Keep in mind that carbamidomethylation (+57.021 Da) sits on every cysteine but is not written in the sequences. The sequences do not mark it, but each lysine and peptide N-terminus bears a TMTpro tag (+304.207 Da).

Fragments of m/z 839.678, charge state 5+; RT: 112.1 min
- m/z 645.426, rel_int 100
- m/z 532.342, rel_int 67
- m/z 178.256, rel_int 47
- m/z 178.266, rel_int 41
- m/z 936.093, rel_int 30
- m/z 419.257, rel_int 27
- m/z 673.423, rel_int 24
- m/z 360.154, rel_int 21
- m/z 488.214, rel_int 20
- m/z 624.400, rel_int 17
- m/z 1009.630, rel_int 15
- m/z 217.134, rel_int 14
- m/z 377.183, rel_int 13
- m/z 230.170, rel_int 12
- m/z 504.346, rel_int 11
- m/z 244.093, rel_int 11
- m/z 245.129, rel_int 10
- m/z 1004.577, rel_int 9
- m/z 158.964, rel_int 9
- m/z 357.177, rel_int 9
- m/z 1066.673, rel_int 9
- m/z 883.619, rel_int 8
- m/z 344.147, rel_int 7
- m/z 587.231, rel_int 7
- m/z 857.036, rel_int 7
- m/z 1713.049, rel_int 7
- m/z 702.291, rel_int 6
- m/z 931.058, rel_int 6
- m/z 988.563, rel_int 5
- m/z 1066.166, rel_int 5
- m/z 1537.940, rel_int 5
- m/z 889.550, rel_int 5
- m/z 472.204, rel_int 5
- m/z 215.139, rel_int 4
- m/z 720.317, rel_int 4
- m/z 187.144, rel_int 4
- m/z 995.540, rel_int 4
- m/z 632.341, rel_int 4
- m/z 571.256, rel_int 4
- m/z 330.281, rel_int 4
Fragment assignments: 883.619 y2 +KK, 936.093 y8^2+, 624.400 y8^3+, 1009.630 y9^2+ +F, 673.423 y9^3+, 1066.166 y10^2+ +I, 419.257 b1 +N, 532.342 b2 +I, 645.426 b3 +I, 889.550 b5 +PF, 1004.577 b6 +D, 504.346 a2, 187.144 internal TI-28, 215.139 internal TI, 217.134 internal PF-28, 244.093 internal DQ, 245.129 internal PF, 344.147 internal IDD, 357.177 internal LNE, 360.154 internal PFD, 472.204 internal DLNE, 488.214 internal PFDQ, 988.563 internal PETKLD, 1066.673 y10^2+ iso1
Assignment: NIIPFDQMTIDDLNEIFPETKLDKK (90%)
Modified residues: only the fixed ones | Molecular formula: C166[13C]28H313N35[15N]8O55S | Calculated monoisotopic mass: 4193.3440 Da | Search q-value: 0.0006 | Stretches of unproven order: P4-F5, Q7-E15, P18-D23

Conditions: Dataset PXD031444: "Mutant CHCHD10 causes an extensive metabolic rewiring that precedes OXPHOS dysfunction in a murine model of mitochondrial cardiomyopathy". This sample is of Mus musculus origin. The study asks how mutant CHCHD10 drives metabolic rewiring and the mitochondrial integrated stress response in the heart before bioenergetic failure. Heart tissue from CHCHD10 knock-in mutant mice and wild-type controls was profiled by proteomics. Sample conditions: material: heart. Proteins were proteolysed with trypsin. Measured on Orbitrap Fusion Lumos (HCD).